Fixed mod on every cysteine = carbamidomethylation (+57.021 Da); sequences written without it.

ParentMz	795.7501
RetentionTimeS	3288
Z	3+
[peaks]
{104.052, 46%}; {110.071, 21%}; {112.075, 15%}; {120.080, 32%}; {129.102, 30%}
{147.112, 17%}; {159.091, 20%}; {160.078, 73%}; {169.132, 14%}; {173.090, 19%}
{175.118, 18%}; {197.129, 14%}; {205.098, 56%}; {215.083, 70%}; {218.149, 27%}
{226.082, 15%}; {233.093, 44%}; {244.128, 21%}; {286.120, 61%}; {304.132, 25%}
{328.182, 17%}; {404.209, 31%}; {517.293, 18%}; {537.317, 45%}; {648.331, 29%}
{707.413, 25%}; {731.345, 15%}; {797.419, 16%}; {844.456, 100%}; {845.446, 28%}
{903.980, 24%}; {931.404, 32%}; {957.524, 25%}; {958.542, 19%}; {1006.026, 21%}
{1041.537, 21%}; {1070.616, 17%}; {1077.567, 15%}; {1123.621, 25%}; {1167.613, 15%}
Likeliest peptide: MTAAGFTLAGADHAIIPVMLGEAK
ID confidence: very likely
Not ruled out: none close
Formula: C106H173N27O31S2
Monoisotopic mass: 2384.2232 Da
Intensity explained: 64%
Bonds covered: 12 of 23
Observed mass: 2384.228 Da
Order taken from the database: M1-T2, G5-F6, T7-A14, P17-V18, G21-E22
What each peak is: 147.112 y1, 218.149 y2, 404.209 y4, 517.293 y5, 648.331 y6, 844.456 y8, 957.524 y9, 1070.616 y10, 903.980 y18^2, 1006.026 y20^2, 1041.537 y21^2, 233.093 b2, 304.132 b3, 129.102 y1-H2O, 215.083 b2-H2O, 286.120 b3-H2O, 205.098 a2, 173.090 int. TA, 244.128 int. TAA, 104.052 Imm-M, 110.071 Imm-H, 120.080 Imm-F

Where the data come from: enzyme=trypsin. MS instrument: Q Exactive HF-X.